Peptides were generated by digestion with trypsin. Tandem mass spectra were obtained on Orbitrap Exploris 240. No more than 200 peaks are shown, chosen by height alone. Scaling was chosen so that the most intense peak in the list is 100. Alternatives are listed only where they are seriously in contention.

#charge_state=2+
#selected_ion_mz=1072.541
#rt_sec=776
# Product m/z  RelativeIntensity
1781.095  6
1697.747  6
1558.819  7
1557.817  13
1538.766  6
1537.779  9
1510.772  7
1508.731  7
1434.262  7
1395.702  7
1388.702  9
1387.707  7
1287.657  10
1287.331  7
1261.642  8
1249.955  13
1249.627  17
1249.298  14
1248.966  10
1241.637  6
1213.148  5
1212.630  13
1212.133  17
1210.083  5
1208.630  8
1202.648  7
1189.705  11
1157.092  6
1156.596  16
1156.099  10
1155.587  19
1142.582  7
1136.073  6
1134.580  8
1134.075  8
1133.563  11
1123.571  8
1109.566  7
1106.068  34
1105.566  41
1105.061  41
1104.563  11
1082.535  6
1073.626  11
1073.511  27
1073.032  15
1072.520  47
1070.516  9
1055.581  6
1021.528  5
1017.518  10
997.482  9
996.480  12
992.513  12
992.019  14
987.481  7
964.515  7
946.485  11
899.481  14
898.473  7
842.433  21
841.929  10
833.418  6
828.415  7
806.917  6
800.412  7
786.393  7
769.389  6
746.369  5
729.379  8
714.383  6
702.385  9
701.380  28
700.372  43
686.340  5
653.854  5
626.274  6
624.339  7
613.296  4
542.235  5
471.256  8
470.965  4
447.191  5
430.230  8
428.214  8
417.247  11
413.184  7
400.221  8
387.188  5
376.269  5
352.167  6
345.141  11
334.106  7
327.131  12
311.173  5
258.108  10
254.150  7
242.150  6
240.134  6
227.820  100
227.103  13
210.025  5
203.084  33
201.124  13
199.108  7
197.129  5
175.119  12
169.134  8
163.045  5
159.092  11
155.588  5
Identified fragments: 417.247 [y4], 746.369 [y7 +EAE], 946.485 [y9 +SI], 1017.518 [y10 +A], 1387.707 [y14], 1557.817 [y16 +GI], 258.108 [b3 +AAD], 345.141 [b4 +S], 400.221 [y4-NH3], 842.433 [y8-NH3], 327.131 [b4-H2O], 626.274 [b7-H2O], 1388.702 [y14 M+1], 1558.819 [y16 M+1]
Call: AADSIEGIDAAIASIEAEKAAQ, high
Chemical formula: C90H150N24O36
Theoretical neutral mass: 2143.0645 Da
Share of listed intensity explained: 11%
Cleavages seen: 8 of 21
Neutral mass: 2143.067 Da
Stretches of unproven order: A1-D3, I5-E6, G7-I8, D9-I12, S14-I15, E16-E18, K19-Q22